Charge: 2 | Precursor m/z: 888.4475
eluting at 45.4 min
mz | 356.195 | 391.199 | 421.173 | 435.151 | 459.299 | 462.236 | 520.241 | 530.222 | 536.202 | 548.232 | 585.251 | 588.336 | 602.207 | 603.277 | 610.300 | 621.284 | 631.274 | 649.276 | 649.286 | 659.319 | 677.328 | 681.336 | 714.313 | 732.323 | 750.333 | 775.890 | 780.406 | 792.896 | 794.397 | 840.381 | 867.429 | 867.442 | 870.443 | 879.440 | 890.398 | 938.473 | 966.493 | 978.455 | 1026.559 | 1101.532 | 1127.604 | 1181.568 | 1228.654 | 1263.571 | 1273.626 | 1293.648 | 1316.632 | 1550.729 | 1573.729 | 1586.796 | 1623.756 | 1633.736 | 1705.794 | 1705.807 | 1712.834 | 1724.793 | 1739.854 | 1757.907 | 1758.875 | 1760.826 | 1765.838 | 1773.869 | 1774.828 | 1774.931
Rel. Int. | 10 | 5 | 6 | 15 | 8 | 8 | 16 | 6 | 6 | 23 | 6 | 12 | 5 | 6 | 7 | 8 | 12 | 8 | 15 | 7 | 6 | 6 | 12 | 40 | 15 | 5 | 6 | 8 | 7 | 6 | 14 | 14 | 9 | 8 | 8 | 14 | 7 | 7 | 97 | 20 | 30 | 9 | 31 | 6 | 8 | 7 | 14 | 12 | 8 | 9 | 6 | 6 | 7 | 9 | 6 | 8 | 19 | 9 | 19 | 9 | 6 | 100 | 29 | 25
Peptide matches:
* GFDDLTTPNQVEQALK 0.90
Modified residues: none
Molecular formula: C77H122N20O28
Precursor mass error: +3.8 ppm
Explained intensity: 37%
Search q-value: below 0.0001
Organism: Chryseobacterium nematophagum
Observed mass: 1774.880 Da
Matched peaks:
m/z 435.15: b4
m/z 459.30: y4
m/z 520.24: a5
m/z 530.22: b5-H2O
m/z 548.23: b5
m/z 588.34: y5
m/z 631.27: b6-H2O
m/z 649.29: b6
m/z 732.32: b7-H2O
m/z 750.33: b7
m/z 879.44: parent-H2O^2
m/z 1026.56: y9
m/z 1127.60: y10
m/z 1228.65: y11

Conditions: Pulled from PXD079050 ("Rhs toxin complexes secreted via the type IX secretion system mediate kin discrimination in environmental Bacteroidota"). Material from Chryseobacterium nematophagum was analysed. Experimental condition: material: culture supernatant (secreted proteins); time: overnight culture; extract: TCA precipitation. The peptides result from digestion with trypsin. Recorded on timsTOF HT.